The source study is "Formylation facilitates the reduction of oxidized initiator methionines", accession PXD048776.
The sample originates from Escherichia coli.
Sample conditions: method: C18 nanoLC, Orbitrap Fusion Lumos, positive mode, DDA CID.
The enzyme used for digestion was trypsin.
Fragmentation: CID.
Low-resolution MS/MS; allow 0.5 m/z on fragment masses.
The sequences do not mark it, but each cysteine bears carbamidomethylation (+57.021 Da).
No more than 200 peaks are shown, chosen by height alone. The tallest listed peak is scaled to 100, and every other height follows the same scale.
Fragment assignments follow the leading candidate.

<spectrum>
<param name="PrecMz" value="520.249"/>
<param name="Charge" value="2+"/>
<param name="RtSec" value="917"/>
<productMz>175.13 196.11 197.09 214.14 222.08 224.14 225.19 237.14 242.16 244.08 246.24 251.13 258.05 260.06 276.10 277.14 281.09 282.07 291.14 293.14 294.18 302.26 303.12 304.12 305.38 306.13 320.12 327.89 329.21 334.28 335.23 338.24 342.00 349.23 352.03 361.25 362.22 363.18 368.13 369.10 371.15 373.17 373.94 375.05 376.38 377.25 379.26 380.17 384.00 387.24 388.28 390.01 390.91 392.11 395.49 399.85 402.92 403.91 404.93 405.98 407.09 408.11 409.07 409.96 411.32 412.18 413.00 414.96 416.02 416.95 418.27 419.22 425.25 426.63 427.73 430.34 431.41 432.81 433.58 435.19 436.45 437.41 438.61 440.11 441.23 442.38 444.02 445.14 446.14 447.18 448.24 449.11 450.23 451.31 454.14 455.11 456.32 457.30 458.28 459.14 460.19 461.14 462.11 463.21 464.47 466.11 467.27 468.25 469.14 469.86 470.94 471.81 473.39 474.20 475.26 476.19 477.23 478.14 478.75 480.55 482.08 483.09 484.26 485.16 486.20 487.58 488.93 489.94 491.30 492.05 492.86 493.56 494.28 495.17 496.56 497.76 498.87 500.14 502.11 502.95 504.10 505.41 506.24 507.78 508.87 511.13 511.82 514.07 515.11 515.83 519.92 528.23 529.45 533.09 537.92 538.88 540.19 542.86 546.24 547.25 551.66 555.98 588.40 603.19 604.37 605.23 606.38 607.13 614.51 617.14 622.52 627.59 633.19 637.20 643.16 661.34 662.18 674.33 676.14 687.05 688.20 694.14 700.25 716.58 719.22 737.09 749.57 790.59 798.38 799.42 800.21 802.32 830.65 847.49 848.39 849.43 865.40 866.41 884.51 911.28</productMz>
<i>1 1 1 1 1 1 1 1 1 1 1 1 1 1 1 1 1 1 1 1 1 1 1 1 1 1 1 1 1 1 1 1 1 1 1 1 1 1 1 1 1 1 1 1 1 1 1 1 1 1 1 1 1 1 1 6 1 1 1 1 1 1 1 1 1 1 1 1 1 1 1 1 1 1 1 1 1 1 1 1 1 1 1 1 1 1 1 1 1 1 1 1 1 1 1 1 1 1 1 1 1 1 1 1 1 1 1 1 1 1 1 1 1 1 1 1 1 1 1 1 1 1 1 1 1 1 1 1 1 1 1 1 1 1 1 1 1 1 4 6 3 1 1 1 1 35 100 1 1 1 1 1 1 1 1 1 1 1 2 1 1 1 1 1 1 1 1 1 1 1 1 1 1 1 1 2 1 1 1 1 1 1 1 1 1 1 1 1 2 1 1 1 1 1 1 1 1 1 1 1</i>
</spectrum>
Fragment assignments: 798.38 = y6, 399.85 = y6++, 511.13 = parent-H2O++, 799.42 = y6 isotope
Best candidate: QLHDQNER
Chance of being right: 85%
Mods: none
Chemical formula: C41H66N16O16
Matched intensity: 23%
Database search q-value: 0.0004
Source protein: Glucose-1-phosphatase (agp, P19926)
Precursor neutral mass: 1038.483 Da
Cleavage: one end was not made by the enzyme
Order not shown by the fragments: Q1-L2, H3-R8